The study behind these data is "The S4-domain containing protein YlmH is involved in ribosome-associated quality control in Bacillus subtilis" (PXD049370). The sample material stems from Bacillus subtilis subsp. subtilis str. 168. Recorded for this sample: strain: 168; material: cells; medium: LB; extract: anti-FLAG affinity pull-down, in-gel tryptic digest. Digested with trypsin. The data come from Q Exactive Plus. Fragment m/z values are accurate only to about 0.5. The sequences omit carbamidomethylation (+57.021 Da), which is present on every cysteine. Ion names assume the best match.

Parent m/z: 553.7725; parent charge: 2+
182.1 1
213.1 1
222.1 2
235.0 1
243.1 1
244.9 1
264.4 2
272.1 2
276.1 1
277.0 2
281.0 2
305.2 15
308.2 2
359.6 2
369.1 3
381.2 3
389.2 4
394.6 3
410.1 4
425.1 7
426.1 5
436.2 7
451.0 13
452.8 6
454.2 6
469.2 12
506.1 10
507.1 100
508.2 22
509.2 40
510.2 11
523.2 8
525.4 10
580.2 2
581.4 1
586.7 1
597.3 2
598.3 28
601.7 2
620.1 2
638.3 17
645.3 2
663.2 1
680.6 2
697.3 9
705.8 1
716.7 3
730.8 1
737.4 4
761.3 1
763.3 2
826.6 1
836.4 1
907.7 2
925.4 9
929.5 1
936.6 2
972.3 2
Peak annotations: 410.1 [y3] | 469.2 [b5] | 509.2 [y4] | 510.2 [y4 isotope] | 580.2 [b6-H2O] | 598.3 [b6] | 638.3 [y5] | 697.3 [b7] | 737.4 [y6] | 925.4 [b9]
Top hit: GNPTVEVEVY
Reliability: 0.99
Mods: none
Formula: C49H75N11O18
Cleavages seen: 5 of 9
Protein match: Enolase (eno, P37869)
Precursor neutral mass: 1105.530 Da